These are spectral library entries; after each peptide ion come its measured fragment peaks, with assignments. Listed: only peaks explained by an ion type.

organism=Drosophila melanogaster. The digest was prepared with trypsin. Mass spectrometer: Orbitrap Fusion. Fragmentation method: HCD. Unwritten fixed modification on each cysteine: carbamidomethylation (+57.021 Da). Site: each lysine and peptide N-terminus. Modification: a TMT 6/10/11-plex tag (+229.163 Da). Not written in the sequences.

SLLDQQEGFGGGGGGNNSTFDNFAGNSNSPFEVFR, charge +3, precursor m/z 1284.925
120.081:38 = immonium F
175.119:34 = y1
230.170:20 = cleaved tag
245.128:8 = internal PF
317.202:18 = b1
322.187:32 = y2
374.170:10 = internal PFE
402.290:10 = a2
421.255:29 = y3
430.286:30 = b2
543.369:33 = b3
550.298:13 = y4
658.396:100 = b4
758.460:8 = a5
786.454:35 = b5
794.418:52 = y6
881.450:25 = y7
886.519:13 = a6
914.514:31 = b6
995.492:10 = y8
1015.562:10 = a7
1043.556:40 = b7
1082.522:22 = y9
1100.577:30 = b8
1196.569:14 = y10
1219.655:17 = a9
1236.563:10 = y11-NH3
1247.643:20 = b9
1253.589:51 = y11
1324.625:34 = y12
1361.683:13 = b11
1471.693:12 = y13
1585.736:12 = y14
Estimated confidence: very strong, 99%

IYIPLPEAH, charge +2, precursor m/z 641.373
110.071:49 = immonium H
136.076:13 = immonium Y
156.077:100 = y1
199.108:10 = internal PE-CO
209.103:10 = y2-H2O
211.144:6 = internal IP
227.103:21 = internal PE
227.114:28 = y2
230.170:94 = cleaved tag
298.139:10 = internal PEA
315.259:16 = a1
343.254:33 = b1
453.208:17 = y4
478.323:6 = a2
506.317:68 = b2
591.406:12 = a3
619.401:91 = b3
716.455:6 = b4
801.544:8 = a5
829.538:26 = b5
Estimated confidence: very strong, 99%

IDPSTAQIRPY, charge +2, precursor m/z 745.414
112.087:6 = immonium R-NH3
136.076:4 = immonium Y
230.169:67 = cleaved tag
279.134:11 = y2
315.258:11 = a1
343.254:17 = b1
435.235:4 = y3
458.281:45 = b2
606.350:4 = b9 2+
743.417:8 = b5
747.416:4 = y6
814.451:9 = b6
848.462:4 = y7
942.511:8 = b7
1014.536:4 = y9-H2O
1032.545:100 = y9
1147.575:6 = y10
Estimated confidence: very strong, 99%